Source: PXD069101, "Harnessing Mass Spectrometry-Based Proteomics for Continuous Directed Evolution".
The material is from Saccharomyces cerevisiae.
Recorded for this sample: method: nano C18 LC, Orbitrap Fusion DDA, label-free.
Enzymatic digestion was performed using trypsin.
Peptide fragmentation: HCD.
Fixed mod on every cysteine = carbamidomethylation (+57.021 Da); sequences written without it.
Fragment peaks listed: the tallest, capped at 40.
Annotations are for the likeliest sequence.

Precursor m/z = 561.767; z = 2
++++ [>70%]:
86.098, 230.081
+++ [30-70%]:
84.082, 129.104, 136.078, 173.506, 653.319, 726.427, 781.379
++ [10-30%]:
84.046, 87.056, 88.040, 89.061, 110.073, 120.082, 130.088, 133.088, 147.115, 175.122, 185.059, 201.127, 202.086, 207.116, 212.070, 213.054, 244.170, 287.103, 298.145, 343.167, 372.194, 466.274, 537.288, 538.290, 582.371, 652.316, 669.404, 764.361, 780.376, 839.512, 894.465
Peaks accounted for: 84.046 imm. Q-NH3, 86.098 imm. L/I, 87.056 imm. N, 88.040 a1, 120.082 imm. F, 175.122 y1, 202.086 a2, 212.070 b2-H2O, 213.054 b2-NH3, 230.081 b2, 343.167 b3, 537.288 y4, 652.316 y5, 780.376 y6
ID: DNLQDSFQR
Assignment confidence: 99%
PTMs: none
Elemental formula: C46H71N15O18
Monoisotopic mass: 1121.5102 Da
Matched intensity: 39%
Cleavages seen: 5 of 8
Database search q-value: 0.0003
Protein: D-3-phosphoglycerate dehydrogenase 2 (SER33, P40510)
Position in protein: 7-15
Termini: one end was not made by the enzyme